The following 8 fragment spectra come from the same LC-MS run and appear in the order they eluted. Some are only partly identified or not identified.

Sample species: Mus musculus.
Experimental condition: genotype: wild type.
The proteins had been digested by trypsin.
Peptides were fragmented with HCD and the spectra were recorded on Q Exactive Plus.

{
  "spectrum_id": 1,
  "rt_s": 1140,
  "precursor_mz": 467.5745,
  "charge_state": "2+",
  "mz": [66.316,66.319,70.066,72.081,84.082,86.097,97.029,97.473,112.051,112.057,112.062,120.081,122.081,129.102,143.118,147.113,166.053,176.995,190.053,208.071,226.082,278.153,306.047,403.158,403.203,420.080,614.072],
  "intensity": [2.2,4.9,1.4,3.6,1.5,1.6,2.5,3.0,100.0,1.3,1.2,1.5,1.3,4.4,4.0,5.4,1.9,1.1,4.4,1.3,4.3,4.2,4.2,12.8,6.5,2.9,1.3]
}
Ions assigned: none
Peptide call: unknown

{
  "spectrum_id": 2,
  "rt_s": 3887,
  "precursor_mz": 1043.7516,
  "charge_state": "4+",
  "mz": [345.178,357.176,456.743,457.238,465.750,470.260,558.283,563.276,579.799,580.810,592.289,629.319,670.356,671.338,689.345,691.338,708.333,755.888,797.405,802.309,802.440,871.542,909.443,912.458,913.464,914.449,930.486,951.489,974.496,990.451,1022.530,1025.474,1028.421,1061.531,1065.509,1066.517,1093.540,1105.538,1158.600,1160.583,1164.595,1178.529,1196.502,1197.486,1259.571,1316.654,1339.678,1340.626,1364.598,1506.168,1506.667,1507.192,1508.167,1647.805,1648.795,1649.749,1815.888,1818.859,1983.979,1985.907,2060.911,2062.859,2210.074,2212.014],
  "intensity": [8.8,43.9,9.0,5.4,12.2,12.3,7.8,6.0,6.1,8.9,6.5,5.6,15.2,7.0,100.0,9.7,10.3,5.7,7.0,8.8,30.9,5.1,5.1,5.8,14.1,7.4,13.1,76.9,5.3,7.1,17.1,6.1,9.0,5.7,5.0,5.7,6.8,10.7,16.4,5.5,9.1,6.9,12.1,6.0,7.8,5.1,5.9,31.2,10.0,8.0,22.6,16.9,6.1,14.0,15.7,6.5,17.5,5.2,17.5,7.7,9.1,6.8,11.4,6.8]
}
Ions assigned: none
Peptide call: unknown

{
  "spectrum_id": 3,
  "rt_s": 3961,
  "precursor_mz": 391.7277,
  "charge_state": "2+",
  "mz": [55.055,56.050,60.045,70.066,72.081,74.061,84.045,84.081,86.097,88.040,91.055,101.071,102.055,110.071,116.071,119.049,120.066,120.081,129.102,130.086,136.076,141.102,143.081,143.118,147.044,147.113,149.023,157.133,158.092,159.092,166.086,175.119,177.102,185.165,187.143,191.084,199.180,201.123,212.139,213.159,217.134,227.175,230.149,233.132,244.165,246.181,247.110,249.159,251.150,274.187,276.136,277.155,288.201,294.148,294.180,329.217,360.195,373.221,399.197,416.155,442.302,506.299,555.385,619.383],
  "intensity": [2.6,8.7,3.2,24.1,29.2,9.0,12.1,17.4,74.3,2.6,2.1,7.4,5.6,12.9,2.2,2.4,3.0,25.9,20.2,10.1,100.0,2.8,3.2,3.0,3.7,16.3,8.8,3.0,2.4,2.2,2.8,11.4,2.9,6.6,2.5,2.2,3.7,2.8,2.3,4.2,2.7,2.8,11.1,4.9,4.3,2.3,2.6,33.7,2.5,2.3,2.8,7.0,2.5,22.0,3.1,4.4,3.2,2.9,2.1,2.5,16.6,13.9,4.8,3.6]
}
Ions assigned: none
Peptide call: none found

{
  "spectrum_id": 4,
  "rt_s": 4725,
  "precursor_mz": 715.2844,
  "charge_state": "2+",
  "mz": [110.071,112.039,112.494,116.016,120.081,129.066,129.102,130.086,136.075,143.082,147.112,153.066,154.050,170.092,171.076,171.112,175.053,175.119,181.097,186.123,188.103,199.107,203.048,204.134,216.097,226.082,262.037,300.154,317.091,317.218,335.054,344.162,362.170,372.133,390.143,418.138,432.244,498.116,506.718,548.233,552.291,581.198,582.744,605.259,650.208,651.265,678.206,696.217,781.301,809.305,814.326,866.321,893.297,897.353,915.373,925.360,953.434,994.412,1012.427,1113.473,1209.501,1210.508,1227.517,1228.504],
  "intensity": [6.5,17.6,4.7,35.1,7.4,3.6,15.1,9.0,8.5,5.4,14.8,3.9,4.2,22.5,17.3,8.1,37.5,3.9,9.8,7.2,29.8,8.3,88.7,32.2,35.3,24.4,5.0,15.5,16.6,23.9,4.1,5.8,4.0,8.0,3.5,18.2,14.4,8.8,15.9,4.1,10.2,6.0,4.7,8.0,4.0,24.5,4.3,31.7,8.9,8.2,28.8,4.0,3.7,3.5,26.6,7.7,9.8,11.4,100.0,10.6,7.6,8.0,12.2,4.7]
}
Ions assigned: none
Peptide call: not identified

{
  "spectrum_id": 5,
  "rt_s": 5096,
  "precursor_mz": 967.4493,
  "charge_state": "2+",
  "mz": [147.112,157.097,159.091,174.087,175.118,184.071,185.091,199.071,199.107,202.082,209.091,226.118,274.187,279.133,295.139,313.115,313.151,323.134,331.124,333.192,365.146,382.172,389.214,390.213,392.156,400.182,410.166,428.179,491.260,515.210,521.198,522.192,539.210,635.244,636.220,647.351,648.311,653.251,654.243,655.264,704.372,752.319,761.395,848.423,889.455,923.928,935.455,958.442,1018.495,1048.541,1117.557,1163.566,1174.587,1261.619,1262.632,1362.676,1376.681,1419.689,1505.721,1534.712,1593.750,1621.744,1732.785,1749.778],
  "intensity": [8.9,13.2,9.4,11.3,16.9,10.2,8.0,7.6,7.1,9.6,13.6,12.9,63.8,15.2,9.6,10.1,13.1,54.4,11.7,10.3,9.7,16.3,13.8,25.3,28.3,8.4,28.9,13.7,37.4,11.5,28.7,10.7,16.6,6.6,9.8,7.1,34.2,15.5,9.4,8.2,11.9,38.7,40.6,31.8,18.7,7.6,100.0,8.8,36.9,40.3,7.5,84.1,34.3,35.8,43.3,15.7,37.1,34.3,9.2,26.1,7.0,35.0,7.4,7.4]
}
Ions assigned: none
Peptide call: unassigned

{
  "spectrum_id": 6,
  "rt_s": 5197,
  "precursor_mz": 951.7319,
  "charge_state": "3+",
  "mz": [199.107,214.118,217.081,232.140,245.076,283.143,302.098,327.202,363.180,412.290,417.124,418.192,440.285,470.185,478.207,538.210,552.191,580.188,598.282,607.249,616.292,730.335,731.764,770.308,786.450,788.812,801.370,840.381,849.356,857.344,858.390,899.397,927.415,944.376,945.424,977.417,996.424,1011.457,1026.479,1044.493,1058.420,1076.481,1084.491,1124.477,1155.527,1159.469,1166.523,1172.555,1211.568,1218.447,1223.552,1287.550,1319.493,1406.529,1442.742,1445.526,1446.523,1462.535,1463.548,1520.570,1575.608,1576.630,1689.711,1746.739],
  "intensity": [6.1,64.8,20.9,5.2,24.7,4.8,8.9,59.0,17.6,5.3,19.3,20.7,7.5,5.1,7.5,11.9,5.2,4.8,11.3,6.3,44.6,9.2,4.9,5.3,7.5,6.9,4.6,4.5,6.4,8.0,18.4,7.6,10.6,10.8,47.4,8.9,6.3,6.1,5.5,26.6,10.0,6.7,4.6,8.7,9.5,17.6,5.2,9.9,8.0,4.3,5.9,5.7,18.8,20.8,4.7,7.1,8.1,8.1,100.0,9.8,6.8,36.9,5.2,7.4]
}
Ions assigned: none
Peptide call: no reliable match

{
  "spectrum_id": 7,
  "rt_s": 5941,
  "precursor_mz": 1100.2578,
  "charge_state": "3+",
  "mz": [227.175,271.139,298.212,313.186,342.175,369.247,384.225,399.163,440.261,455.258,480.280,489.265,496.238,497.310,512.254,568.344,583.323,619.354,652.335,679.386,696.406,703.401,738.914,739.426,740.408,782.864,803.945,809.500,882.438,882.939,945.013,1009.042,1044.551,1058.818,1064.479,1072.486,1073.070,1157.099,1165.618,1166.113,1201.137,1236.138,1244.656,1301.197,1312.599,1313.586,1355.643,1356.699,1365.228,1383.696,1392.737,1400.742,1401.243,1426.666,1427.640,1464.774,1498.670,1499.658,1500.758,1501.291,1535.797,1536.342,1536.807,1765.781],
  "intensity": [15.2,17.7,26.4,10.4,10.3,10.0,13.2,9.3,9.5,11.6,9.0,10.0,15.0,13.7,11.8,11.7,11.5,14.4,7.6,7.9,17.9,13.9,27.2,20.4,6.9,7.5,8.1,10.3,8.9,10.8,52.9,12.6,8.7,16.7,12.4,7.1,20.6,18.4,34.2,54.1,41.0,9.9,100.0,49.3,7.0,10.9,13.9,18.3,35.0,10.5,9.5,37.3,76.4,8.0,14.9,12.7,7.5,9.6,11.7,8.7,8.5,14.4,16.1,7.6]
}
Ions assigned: none
Peptide call: no confident match

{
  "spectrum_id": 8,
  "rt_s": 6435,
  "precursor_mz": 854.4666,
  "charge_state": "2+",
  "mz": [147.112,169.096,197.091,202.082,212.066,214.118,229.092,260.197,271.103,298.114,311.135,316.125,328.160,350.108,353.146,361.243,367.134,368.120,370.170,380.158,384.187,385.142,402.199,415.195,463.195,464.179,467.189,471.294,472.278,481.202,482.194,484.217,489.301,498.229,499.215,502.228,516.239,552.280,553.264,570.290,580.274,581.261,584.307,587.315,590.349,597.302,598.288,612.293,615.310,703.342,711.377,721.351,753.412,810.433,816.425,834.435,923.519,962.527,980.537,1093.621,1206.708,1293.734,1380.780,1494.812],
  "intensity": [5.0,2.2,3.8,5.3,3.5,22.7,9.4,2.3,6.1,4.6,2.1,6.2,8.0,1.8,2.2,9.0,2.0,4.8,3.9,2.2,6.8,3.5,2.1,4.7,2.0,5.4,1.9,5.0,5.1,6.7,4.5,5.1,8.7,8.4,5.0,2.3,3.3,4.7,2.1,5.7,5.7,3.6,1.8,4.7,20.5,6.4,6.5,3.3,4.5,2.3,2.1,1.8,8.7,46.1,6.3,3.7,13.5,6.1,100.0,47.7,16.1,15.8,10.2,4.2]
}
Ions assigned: 147.112: y1, 197.091: b2-NH3, 202.082: NS internal, 214.118: b2, 229.092: NN internal, 260.197: y2, 298.114: NNS-H2O internal, 311.135: b3-NH3, 316.125: NNS internal, 328.160: b3, 361.243: y3, 402.199: NSSL internal, 415.195: b4, 471.294: y4-H2O, 472.278: y4-NH3, 484.217: b5-H2O, 489.301: y4, 502.228: b5, 587.315: a6, 590.349: y5, 597.302: b6-H2O, 615.310: b6, 753.412: y6, 810.433: y7, 923.519: y8, 962.527: y9-H2O, 980.537: y9, 1093.621: y10, 1206.708: y11, 1293.734: y12, 1380.780: y13, 1494.812: y14
Peptide call: VNNSSLIGLGYTQTLK (0.90)
Error: -1.0 ppm; Backbone bonds with an ion: 14 of 15